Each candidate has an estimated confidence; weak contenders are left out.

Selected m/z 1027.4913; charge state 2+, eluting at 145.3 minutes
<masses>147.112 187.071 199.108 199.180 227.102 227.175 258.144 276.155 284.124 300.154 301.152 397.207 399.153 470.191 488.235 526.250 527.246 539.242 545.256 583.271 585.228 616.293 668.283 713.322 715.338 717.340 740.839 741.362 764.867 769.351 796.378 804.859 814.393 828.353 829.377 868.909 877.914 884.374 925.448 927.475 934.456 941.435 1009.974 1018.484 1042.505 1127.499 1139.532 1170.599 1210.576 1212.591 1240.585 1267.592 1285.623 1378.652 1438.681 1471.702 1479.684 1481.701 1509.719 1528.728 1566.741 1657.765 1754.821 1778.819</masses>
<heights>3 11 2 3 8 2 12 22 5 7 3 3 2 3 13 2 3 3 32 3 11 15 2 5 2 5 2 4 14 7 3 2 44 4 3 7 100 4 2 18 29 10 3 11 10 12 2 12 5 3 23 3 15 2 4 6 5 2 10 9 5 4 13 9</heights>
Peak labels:
ion	m/z
y1	147.112
y2	276.155
y4	488.235
y5	545.256
y6	616.293
y7	717.340
y8	814.393
y9	927.475
y10	1042.505
y11	1170.599
y12	1285.623
y13	1471.702
y14	1528.728
y14(2+)	764.867
y15	1657.765
y16	1754.821
y16(2+)	877.914
y17(2+)	934.456
b2	187.071
b3	300.154
b4	397.207
b5	526.250
b6	583.271
b7	769.351
b8	884.374
b10	1127.499
b11	1240.585
b13	1438.681
b14	1509.719
b15	1566.741
b17	1778.819
y2-18	258.144
y5-18	527.246
y8-18	796.378
y16-18(2+)	868.909
y17-18(2+)	925.448
a11	1212.591
prec-18(2+)	1018.484
PT internal	199.108
PE internal	227.102
PEG internal	284.124
GPDE internal	399.153
PTAGPD internal	539.242
PEGWD internal	585.228
PEGWDK internal	713.322
Leading candidate: GELPEGWDKDLPTAGPDEK, probability 99%
Modified residues: none | Elemental formula: C90H136N22O33 | Calculated monoisotopic mass: 2052.9640 Da | Precursor mass error: +2.0 ppm | Share of listed intensity explained: 90% | Bond coverage: 16 of 18 | Measured neutral mass: 2052.968 Da | Order not shown by the fragments: G1-E2, P16-D17

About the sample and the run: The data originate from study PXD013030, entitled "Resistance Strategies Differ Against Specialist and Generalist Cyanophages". The sample: organism: Synechococcus; treatment: cyanophage infection. Peptides were generated by digestion with trypsin. The measurements used Q Exactive as the mass spectrometer and HCD for fragmentation.